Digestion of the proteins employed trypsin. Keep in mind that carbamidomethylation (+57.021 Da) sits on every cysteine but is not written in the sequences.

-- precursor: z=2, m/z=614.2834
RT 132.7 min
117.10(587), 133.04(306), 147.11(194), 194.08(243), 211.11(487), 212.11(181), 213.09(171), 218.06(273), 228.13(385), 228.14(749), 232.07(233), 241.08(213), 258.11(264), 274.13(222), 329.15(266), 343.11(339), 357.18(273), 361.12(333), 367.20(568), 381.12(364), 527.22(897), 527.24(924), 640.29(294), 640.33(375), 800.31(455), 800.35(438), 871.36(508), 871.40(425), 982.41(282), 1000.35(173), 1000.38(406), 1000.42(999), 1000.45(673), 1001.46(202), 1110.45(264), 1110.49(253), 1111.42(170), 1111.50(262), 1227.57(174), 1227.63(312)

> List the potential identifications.
VQEACICGYK, probability 0.99

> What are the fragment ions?
y8 1000.42; y4 527.22; b2 228.14; y3 367.20; y7 871.36; b2-NH3 211.11; y6 800.35; y5 640.33; int. CGY 381.12; int. EAC-H2O 343.11; int. EAC 361.12; immonium C(cam) 133.04; y8-H2O 982.41; b3 357.18; int. CG 218.06; int. QEA 329.15; int. QE 258.11; y9-H2O M+1 1111.50; y9-H2O 1110.49; int. AC 232.07; y1 147.11; y9-NH3 1111.42